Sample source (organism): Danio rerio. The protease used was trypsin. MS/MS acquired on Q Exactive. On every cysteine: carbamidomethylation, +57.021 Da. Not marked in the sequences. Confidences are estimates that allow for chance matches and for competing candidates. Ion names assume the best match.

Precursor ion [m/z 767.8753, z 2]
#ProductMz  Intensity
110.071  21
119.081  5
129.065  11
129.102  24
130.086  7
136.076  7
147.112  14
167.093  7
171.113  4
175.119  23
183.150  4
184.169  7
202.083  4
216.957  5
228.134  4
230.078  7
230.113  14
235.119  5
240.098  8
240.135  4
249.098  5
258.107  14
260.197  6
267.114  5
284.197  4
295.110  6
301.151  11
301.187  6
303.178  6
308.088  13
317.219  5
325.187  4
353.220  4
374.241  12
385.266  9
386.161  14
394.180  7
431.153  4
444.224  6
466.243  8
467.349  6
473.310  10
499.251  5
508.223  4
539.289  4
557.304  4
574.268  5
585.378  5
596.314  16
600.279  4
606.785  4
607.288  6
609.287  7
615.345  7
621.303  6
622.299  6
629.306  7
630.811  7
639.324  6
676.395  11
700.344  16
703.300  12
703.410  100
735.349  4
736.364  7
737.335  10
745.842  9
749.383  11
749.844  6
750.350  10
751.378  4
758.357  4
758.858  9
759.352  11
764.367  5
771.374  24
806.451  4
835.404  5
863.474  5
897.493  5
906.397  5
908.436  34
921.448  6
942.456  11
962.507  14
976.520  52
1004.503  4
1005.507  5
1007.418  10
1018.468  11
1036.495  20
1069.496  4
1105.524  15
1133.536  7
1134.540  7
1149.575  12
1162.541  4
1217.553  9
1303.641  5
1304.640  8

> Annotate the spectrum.
175.119 is y(1), 303.178 is y(2), 466.243 is y(3), 629.306 is y(4), 700.344 is y(5), 771.374 is y(6), 908.436 is y(7), 1036.495 is y(8), 1149.575 is y(9), 639.324 is y(10)²⁺, 129.065 is b(2), 258.107 is b(3), 386.161 is b(4), 499.251 is b(5), 764.367 is b(7), 835.404 is b(8), 1069.496 is b(10), 630.811 is y(10)-NH3²⁺, 240.098 is b(3)-H2O, 609.287 is b(6)-H2O, 230.113 is a(3), 758.858 is precursor-H2O²⁺, 759.352 is precursor-NH3²⁺, 110.071 is H immonium, 136.076 is Y immonium

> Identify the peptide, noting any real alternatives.
GAEQLQHAAYYQR, probability 99%

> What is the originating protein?
Syntaxin-12 (stx12l, A0ACD6B5F7), residues 256 to 268.

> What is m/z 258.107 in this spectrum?
m/z 258.107: b(3), the first 3 residues (GAE), charge 1+.

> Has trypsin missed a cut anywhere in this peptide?
Zero missed sites.